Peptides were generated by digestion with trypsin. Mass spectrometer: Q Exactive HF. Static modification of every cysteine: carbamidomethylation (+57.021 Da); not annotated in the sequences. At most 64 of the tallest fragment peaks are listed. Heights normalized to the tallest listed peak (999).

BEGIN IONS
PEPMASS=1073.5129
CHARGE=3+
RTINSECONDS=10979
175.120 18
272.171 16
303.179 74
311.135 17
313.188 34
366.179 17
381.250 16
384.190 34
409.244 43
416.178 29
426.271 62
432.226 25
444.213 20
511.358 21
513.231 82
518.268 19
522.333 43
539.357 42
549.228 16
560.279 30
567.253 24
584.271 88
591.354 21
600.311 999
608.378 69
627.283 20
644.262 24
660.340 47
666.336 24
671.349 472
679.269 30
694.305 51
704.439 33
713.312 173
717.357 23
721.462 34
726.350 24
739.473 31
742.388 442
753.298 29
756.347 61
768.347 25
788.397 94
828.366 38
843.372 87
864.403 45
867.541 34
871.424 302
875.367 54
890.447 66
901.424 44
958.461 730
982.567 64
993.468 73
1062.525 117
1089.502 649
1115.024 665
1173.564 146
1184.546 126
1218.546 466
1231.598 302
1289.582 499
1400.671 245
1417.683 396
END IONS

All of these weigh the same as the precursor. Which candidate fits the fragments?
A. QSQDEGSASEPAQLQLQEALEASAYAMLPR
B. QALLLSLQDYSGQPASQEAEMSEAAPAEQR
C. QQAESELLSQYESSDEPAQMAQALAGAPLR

B fits best. Matched b and y ions by option: 2 for A, 16 for B and 1 for C.

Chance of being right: 99%
Fragment annotation: y1 at 175.120, y2 at 303.179, b3 at 313.188, QPAS internal at 384.190, b4-NH3 at 409.244, ASQE internal at 416.178, b4 at 426.271, y3 at 432.226, SLQD internal at 444.213, a5 at 511.358, PASQE internal at 513.231, b5-NH3 at 522.333, b5 at 539.357, PASQEA internal at 584.271, y5 at 600.311, b6-H2O at 608.378, y6 at 671.349, b7-H2O at 721.462, b7 at 739.473, y7 at 742.388, y8 at 871.424, y9 at 958.461, b9 at 982.567, y10 at 1089.502, y11 at 1218.546, y12 at 1289.582